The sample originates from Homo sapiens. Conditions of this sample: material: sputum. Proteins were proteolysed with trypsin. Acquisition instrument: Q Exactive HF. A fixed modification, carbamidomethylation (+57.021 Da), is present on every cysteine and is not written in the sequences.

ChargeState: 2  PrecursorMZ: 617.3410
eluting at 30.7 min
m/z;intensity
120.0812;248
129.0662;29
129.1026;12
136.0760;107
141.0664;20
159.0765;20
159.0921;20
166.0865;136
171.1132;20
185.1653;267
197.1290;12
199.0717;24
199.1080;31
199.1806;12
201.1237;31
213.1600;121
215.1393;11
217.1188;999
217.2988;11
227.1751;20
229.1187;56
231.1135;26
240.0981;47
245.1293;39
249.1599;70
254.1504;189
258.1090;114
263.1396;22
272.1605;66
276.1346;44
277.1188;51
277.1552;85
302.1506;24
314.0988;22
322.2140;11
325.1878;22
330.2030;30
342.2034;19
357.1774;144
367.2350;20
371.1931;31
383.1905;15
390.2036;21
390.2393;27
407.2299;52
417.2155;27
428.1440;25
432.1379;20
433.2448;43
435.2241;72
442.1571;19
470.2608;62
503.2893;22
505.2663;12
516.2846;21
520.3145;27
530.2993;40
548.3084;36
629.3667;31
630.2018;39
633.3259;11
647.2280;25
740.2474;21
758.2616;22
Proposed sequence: GTLYIVEQIPT (99%)
PTMs: none | Chemical formula: C57H92N12O18 | Theoretical neutral mass: 1232.6653 Da | Precursor mass error: +1.8 ppm | Intensity explained: 72% | Bonds covered: 6 of 10 | Protein: Phospholipase B-like 1 (PLBD1, Q6P4A8) | Protein's organism: Homo sapiens | Precursor neutral mass: 1232.667 Da | Residues the ladder does not order: G1-T2, V6-Q8, P10-T11
Identified fragments:
217.1188 → y2+
330.2030 → y3+
159.0765 → b2+
272.1605 → b3+
435.2241 → b4+
548.3084 → b5+
199.1080 → y2-H2O+
141.0664 → b2-H2O+
254.1504 → b3-H2O+
417.2155 → b4-H2O+
530.2993 → b5-H2O+
629.3667 → b6-H2O+
407.2299 → a4+
520.3145 → a5+
185.1653 → IV-CO internal
197.1290 → TL-H2O internal
201.1237 → VE-CO internal
213.1600 → IV internal
215.1393 → TL internal
229.1187 → VE internal
240.0981 → EQ-H2O internal
249.1599 → LY-CO internal
258.1090 → EQ internal
277.1552 → LY internal
342.2034 → IVE internal
357.1774 → VEQ internal
371.1931 → EQI internal
390.2393 → LYI internal
470.2608 → IVEQ internal
505.2663 → YIVE internal
136.0760 → imm(Y)